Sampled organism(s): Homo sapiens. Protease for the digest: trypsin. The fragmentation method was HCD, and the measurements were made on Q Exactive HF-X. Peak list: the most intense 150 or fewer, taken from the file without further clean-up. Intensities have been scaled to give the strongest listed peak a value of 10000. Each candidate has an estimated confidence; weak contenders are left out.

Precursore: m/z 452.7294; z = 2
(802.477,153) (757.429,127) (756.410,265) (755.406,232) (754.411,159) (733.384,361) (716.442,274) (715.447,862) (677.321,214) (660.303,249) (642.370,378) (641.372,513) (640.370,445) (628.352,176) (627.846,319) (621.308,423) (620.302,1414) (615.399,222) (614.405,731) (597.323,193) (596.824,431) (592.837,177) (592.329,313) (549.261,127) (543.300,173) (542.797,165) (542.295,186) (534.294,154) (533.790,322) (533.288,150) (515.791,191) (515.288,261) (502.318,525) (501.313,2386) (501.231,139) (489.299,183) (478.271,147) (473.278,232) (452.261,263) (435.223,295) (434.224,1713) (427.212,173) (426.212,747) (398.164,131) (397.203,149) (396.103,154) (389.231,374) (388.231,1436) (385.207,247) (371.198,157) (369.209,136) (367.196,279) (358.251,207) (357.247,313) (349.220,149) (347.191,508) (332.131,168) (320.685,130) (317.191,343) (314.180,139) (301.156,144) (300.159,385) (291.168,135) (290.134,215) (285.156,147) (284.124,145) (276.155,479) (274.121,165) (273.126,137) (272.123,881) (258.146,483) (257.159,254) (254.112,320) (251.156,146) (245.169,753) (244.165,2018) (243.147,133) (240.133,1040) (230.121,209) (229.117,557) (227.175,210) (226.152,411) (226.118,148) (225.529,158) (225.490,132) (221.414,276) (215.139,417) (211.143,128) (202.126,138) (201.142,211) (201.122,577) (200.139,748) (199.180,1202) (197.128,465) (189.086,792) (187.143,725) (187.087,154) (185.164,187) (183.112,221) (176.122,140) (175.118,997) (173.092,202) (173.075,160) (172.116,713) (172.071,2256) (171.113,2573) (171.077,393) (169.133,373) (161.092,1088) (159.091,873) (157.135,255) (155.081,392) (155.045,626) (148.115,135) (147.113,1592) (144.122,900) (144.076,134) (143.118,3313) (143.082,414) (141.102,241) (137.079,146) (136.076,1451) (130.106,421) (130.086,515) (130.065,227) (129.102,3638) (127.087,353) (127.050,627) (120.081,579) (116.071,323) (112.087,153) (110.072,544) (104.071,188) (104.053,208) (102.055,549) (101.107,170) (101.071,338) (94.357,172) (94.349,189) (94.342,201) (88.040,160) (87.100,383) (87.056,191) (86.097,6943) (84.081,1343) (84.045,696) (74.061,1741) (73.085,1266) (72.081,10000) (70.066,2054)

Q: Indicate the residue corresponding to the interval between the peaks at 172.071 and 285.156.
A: Subtraction gives 113.085, which matches the residue mass of leucine or isoleucine (L/I) (113.084).

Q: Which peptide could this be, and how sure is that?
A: GNIWSAEK (prob. 99%)

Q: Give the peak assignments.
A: 147.113 (y1); 276.155 (y2); 347.191 (y3); 434.224 (y4); 620.302 (y5); 733.384 (y6); 367.196 (y6++); 172.071 (b2); 285.156 (b3); 129.102 (y1-H2O); 130.086 (y1-NH3); 258.146 (y2-H2O); 155.045 (b2-NH3); 144.076 (a2); 257.159 (a3); 84.045 (immonium E-H2O); 84.081 (immonium K-NH3); 86.097 (immonium L/I); 87.056 (immonium N); 101.107 (immonium K); 102.055 (immonium E); 159.091 (immonium W); 87.100 (immonium L/I 13C); 130.106 (y1-H2O 13C); 148.115 (y1 13C); 173.075 (b2 13C); 435.223 (y4 13C); 621.308 (y5 13C)

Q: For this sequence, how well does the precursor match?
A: The computed m/z is 452.7298; the error is therefore -0.9 ppm.